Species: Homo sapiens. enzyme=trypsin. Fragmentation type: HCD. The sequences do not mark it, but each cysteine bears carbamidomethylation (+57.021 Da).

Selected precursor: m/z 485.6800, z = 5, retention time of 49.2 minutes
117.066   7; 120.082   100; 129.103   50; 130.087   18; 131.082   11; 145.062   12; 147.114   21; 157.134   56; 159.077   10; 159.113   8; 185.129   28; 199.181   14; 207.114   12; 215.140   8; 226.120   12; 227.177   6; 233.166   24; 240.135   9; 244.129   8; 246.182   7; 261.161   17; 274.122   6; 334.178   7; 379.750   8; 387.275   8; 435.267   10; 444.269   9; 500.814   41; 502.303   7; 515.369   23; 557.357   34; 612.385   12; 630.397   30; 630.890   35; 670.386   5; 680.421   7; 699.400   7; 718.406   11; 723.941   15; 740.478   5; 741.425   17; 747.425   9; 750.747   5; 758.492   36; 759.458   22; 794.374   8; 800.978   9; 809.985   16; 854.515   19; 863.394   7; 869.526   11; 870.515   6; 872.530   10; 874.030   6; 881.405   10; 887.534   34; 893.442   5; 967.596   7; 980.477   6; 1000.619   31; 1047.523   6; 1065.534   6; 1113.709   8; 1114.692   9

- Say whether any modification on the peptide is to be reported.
  No, nothing to report.

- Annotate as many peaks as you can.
  147.114: y1 +K, 246.182: y2 +V, 515.369: y4 +RL, 630.397: y5 +D, 758.492: y6 +K, 379.750: y6²⁺, 887.534: y7 +E, 444.269: y7²⁺, 1000.619: y8 +L, 500.814: y8²⁺, 1113.709: y9 +L, 557.357: y9²⁺, 630.890: y10²⁺ +F, 680.421: y11²⁺ +V, 723.941: y12²⁺ +S, 759.458: y13²⁺ +A, 809.985: y14²⁺ +T, 874.030: y15²⁺ +K, 670.386: y17³⁺ +FD, 699.400: y18³⁺ +S, 718.406: y19³⁺ +G, 747.425: y20³⁺ +S, 185.129: b2 +LA, 1065.534: b11, 129.103: y1-H2O, 130.087: y1-NH3, 612.385: y5-H2O, 740.478: y6-H2O, 869.526: y7-H2O, 870.515: y7-NH3, 435.267: y7-H2O²⁺, 800.978: y14-H2O²⁺, 1047.523: b11-H2O, 157.134: a2, 117.066: int SG-CO, 131.082: int AS-CO, 145.062: int SG, 159.077: int AS, 199.181: int LL-CO, 227.177: int LL, 233.166: int FL-CO, 244.129: int DK, 261.161: int FL, 334.178: int SVF, 120.082: imm. F

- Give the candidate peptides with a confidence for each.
  #1 LASGSFDKTASVFLLEKDRLVK [very likely, 90%]

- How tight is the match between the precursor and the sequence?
  Computed m/z 485.6758, giving +8.7 ppm error.

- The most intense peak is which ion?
  That peak, m/z 120.082, is imm. F: the immonium ion of phenylalanine.

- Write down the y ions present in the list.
  y1, y2, y4, y5, y6, y7, y8, y9, y10, y11, y12, y13, y14, y15, y17, y18, y19 and y20.

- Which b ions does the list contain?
  b2 and b11.